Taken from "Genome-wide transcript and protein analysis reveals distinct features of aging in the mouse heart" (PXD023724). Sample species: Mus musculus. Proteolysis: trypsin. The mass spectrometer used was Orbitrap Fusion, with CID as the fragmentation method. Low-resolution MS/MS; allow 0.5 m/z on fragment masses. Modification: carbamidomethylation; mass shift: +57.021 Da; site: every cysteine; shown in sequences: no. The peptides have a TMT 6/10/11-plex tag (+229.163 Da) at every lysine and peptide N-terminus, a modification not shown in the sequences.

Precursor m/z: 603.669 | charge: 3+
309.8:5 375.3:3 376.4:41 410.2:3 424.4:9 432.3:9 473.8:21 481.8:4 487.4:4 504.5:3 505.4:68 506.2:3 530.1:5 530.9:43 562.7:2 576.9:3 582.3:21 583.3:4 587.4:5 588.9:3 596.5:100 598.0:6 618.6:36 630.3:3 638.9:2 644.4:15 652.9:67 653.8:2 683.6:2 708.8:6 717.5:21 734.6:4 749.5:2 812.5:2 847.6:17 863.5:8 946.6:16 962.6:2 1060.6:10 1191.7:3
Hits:
- VEM(ox)EIVNMLEK: 99%
PTMs: oxidation on M3 | Molecular formula: C73[13C]8H139N15[15N]2O24S2 | Intensity explained: 85% | Backbone bonds with an ion: 7 of 10 | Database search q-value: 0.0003 | Protein: Tropomodulin-1 (Tmod1, P49813) | Residues: 298-308 | Protein's organism: Mus musculus | Precursor neutral mass: 1807.985 Da
What each peak is:
- y3++, 309.8
- y4++, 375.3
- y1, 376.4
- b5++, 424.4
- y5++, 432.3
- b6++, 473.8
- y6++, 481.8
- y2-H2O, 487.4
- y2, 505.4
- b7++, 530.9
- b8++, 596.5
- parent-H2O+++, 598.0
- y3, 618.6
- b9++, 652.9
- b10++, 717.5
- b4, 734.6
- y4, 749.5
- b5, 847.6
- y5, 863.5
- b6, 946.6
- y6, 962.6
- b7, 1060.6
- b8, 1191.7